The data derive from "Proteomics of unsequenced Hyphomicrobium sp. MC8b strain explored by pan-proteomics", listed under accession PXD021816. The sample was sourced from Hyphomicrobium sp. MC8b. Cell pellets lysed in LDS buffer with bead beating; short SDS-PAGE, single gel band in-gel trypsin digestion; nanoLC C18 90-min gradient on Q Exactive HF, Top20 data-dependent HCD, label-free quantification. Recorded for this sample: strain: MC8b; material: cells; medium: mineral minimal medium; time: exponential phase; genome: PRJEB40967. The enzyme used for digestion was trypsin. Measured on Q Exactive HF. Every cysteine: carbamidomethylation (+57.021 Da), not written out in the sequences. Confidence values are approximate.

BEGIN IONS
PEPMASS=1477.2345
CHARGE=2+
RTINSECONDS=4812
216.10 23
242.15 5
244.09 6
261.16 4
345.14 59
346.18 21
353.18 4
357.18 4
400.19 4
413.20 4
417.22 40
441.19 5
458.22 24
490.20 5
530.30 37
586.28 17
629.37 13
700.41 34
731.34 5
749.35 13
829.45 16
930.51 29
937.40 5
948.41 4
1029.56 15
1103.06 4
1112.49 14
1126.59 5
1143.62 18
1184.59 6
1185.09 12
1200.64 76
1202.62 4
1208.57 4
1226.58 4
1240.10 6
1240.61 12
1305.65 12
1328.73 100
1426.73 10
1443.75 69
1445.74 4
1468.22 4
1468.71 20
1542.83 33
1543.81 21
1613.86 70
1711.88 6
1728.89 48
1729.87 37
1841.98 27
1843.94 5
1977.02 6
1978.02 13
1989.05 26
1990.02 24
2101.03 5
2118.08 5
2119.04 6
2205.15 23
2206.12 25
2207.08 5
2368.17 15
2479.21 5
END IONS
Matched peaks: 346.18 is y3 | 417.22 is y4 | 530.30 is y5 | 629.37 is y6 | 700.41 is y7 | 930.51 is y9 | 1029.56 is y10 | 1143.62 is y11 | 1200.64 is y12 | 1328.73 is y13 | 1443.75 is y14 | 1542.83 is y15 | 1613.86 is y16 | 1728.89 is y17 | 1841.98 is y18 | 1989.05 is y19 | 2118.08 is y20 | 1103.06 is y21++ | 2368.17 is y22 | 1184.59 is y22++ | 345.14 is b3 | 458.22 is b4 | 586.28 is b5 | 749.35 is b6 | 1112.49 is b9 | 400.19 is y4-NH3 | 1126.59 is y11-NH3 | 1426.73 is y14-NH3 | 1711.88 is y17-NH3 | 2101.03 is y20-NH3 | 2479.21 is y23-NH3 | 1240.10 is y23-NH3++ | 441.19 is b4-NH3 | 731.34 is b6-H2O | 1468.22 is precursor-H2O++ | 1468.71 is precursor-NH3++ | 242.15 is internal IQ | 1185.09 is y22++ M+1
Candidate: SNE[+14.0157]IQYSEFLDAVDKGNVSE[+14.0157]AVIAGNR, likely